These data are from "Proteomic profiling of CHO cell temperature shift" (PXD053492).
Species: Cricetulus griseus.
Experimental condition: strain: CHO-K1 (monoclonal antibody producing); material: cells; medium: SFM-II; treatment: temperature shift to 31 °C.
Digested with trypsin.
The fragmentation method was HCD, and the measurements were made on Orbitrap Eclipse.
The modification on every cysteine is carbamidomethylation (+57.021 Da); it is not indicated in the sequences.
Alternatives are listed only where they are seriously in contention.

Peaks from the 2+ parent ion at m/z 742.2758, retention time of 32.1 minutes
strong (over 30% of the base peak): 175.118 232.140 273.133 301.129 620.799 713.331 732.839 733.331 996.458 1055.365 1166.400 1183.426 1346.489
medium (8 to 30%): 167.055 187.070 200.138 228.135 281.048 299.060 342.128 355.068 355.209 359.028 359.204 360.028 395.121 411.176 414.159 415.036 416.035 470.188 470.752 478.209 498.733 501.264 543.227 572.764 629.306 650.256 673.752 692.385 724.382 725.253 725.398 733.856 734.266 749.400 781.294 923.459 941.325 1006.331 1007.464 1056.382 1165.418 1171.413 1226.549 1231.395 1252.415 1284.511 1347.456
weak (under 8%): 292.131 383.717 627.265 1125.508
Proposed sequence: HYQNCMGDMDGR, 99%
Modifications: only the fixed ones
Molecular formula: C57H86N20O21S3
Explained intensity: 47%
Bonds covered: 9 of 11
Neutral mass: 1482.537 Da
Stretches of unproven order: G7-D8, M9-D10
Fragment ions:
ion	m/z
y_1	175.12
y_2	232.14
a_2	273.13
internal YQ	292.13
b_2	301.13
b_3-H2O	411.18
y_4	478.21
b_4	543.23
y_6	650.26
y_11(2+)	673.75
y_7	781.29
y_8	941.33
y_9	1055.37
y_10-H2O	1165.42
y_10-NH3	1166.40
y_10	1183.43
b_10	1252.42
y_11	1346.49